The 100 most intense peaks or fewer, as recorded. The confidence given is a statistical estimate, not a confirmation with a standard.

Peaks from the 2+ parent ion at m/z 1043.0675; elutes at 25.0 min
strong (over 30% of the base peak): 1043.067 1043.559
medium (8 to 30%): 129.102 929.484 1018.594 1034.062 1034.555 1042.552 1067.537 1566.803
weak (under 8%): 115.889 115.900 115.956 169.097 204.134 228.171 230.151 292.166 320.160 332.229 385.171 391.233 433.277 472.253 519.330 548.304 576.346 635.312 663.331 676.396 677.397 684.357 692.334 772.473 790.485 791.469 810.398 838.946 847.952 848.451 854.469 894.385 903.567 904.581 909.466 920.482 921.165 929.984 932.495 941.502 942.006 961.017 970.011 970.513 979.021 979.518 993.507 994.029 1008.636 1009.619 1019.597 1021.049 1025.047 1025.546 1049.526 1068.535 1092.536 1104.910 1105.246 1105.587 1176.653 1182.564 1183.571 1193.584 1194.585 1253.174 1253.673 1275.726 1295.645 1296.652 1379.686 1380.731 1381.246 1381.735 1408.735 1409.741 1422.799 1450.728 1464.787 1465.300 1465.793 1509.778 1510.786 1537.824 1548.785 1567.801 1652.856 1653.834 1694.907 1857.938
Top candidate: VKYKGTLLDGTVFDDTKGK (firm)
Molecular formula: C94H153N23O30; Theoretical neutral mass: 2084.1154 Da; Precursor mass error: +2.4 ppm; Explained intensity: 65%; Bonds covered: 16 of 18; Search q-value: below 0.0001; Species: Akkermansia muciniphila; Stretches of unproven order: V1-K2, G10-T11
Identified fragments: 204.134 [y2+], 332.229 [y3+], 433.277 [y4+], 548.304 [y5+], 663.331 [y6+], 810.398 [y7+], 909.466 [y8+], 1067.537 [y10+], 1182.564 [y11+], 1295.645 [y12+], 1408.735 [y13+], 1509.778 [y14+], 1566.803 [y15+], 1694.907 [y16+], 847.952 [y16++], 929.484 [y17++], 228.171 [b2+], 391.233 [b3+], 519.330 [b4+], 576.346 [b5+], 677.397 [b6+], 790.485 [b7+], 903.567 [b8+], 1018.594 [b9+], 1176.653 [b11+], 1275.726 [b12+], 1422.799 [b13+], 1537.824 [b14+], 1652.856 [b15+], 941.502 [b17++], 970.011 [b18++], 129.102 [y1-H2O+], 1049.526 [y10-H2O+], 1548.785 [y15-H2O+], 838.946 [y16-H2O++], 920.482 [y17-H2O++], 772.473 [b7-H2O+], 932.495 [b17-H2O++], 1034.062 [parent-H2O++], 1043.067 [parent++], 230.151 [int(TK)], 292.166 [int(KY)], 848.451 [y16++ isotope], 929.984 [y17++ isotope], 942.006 [b17++ isotope], 970.513 [b18++ isotope], 1019.597 [b9+ isotope], 1034.555 [parent-H2O++ isotope], 1068.535 [y10+ isotope], 1183.571 [y11+ isotope], 1296.652 [y12+ isotope], 1409.741 [y13+ isotope], 1510.786 [y14+ isotope], 1567.801 [y15+ isotope]
Further peaks fit a co-eluting peptide: SAAKNYASVTVVSDPADYAR, 2+, precursor 1043.01. Ions: 472.253 [b5+], 635.312 [b6+], 692.334 [y6+], 993.507 [b10+], 1092.536 [y10+], 1193.584 [y11+], 1379.686 [y13+]

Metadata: The sample is from Akkermansia muciniphila ATCC BAA-835. Conditions of this sample: strain: MucT (ATCC BAA-835); material: cells; medium: basal medium; treatment: vehicle control; time: 12 h. Cleavage enzyme: trypsin. The instrument was Orbitrap Exploris 480, and the fragmentation method was HCD.